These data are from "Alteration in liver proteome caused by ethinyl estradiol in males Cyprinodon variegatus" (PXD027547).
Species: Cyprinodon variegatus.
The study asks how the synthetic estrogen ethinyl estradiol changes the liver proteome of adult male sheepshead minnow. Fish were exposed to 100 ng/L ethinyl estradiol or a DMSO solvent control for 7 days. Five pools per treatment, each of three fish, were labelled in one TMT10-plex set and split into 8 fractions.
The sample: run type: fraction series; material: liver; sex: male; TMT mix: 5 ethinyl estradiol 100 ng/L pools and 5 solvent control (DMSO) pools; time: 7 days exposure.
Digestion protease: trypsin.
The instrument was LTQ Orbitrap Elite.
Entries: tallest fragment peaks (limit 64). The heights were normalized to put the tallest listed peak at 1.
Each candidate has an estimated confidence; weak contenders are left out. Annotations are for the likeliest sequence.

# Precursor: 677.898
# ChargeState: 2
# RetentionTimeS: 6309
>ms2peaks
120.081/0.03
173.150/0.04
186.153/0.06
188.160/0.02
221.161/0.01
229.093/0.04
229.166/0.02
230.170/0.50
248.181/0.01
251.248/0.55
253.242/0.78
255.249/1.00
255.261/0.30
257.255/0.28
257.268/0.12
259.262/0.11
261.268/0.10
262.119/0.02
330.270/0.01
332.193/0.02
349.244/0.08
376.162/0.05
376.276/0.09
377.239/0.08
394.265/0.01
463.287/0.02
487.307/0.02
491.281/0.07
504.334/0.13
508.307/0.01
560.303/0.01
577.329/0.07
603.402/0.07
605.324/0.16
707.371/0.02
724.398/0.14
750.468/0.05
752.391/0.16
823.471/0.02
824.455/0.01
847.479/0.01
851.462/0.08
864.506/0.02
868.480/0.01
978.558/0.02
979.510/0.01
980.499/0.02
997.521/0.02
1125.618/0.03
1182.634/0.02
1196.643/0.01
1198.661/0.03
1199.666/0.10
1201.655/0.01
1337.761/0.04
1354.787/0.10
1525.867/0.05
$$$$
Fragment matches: imm. F at 120.081, cleaved tag at 230.170, a1 at 349.244, y1 at 376.276, b1 at 377.239, a2 at 463.287, y2-NH3 at 487.307, b2 at 491.281, y2 at 504.334, a3 at 577.329, y3 at 603.402, b3 at 605.324, a4 at 724.398, y4 at 750.468, b4 at 752.391, a5 at 823.471, y5-NH3 at 847.479, b5 at 851.462, y5 at 864.506, y6 at 978.558, b6 at 979.510, parent at 1354.787
Peptide call: [+229.1629]-FNNFVQK[+229.1629]
Probability: 99%
Calculated monoisotopic mass: 1353.7811 Da | Share of listed intensity explained: 33% | Bonds covered: 6 of 6 | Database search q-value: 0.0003 | Source protein: Cytochrome P450 1A (A0A3Q2CQH2) | Residues: 263-269 | Taxon: Cyprinodon variegatus | Precursor neutral mass: 1353.781 Da